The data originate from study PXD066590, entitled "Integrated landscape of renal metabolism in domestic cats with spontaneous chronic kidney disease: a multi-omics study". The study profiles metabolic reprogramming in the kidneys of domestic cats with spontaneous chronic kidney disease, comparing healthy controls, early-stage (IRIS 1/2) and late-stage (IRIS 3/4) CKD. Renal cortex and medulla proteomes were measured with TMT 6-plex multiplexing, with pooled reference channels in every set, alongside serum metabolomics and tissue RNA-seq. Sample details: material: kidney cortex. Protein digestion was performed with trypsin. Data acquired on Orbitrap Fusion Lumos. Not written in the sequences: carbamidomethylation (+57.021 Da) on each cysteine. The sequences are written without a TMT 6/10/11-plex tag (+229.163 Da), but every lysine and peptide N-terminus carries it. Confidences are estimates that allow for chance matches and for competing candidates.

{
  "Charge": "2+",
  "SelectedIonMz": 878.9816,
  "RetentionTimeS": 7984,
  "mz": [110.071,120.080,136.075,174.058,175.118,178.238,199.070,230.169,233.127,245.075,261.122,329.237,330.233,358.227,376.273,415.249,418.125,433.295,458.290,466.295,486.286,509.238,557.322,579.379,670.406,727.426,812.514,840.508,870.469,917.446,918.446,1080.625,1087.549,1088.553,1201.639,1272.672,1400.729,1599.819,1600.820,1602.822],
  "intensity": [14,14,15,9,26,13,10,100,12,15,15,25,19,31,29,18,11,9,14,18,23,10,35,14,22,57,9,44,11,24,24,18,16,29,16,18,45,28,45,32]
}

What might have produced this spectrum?
QGAAIGIPYFTAYR
Confidence: high, 99%
Runners-up: none close

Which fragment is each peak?
120.080 F immonium, 136.075 Y immonium, 175.118 y1, 230.169 whole tag, 330.233 a1, 358.227 b1, 415.249 b2, 458.290 a3, 486.286 b3, 509.238 int(PYFT), 557.322 b4, 670.406 b5, 727.426 b6, 812.514 a7, 840.508 b7, 870.469 precursor-NH3++, 917.446 y7, 918.446 y7 isotope, 1087.549 y9